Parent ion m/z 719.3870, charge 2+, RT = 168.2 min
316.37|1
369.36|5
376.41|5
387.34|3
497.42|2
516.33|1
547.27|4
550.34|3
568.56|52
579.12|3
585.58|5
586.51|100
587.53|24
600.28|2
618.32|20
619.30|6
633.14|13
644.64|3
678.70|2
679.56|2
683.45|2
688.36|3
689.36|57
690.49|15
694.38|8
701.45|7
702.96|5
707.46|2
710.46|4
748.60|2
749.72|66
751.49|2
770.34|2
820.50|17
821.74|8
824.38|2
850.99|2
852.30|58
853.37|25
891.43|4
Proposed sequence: (+42.01)-MEPFAAYPLK(+229.16)
P(correct): 99%
Monoisotopic mass: 1436.7577 Da; Precursor mass error: +1.2 ppm; Matched intensity: 86%; Backbone bonds with an ion: 6 of 9; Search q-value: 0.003; Protein: Probable glutathione peroxidase 8 (Gpx8, Q9D7B7); Organism: Mus musculus; Order not shown by the fragments: E2-F4, P8-L9
Annotation:
316.37|1 none
369.36|5 none
376.41|5 y1
387.34|3 none
497.42|2 none
516.33|1 none
547.27|4 b4
550.34|3 none
568.56|52 y8++ or y3-H2O
579.12|3 none
585.58|5 none
586.51|100 y3
587.53|24 y3 13C
600.28|2 b5-H2O
618.32|20 b5
619.30|6 b5 13C
633.14|13 y9++
644.64|3 none
678.70|2 none
679.56|2 none
683.45|2 none
688.36|3 none
689.36|57 b6
690.49|15 b6 13C
694.38|8 none
701.45|7 none
702.96|5 none
707.46|2 none
710.46|4 p-H2O++
748.60|2 none
749.72|66 y4
751.49|2 none
770.34|2 none
820.50|17 y5
821.74|8 none
824.38|2 a7
850.99|2 none
852.30|58 b7
853.37|25 b7 13C
891.43|4 none

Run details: The sample derives from Mus musculus. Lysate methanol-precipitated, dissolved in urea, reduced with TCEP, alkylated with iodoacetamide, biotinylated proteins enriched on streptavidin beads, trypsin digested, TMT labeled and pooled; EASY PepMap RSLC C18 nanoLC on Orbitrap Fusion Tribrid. Experimental condition: strain: C2C12; material: myoblast cells; treatment: APEX-galectin-1 proximity labeling; extract: streptavidin enrichment of biotinylated proteins. Digestion enzyme: trypsin. Peptides were fragmented with CID and the spectra were recorded on Orbitrap Fusion. Fragment m/z values are accurate only to about 0.5.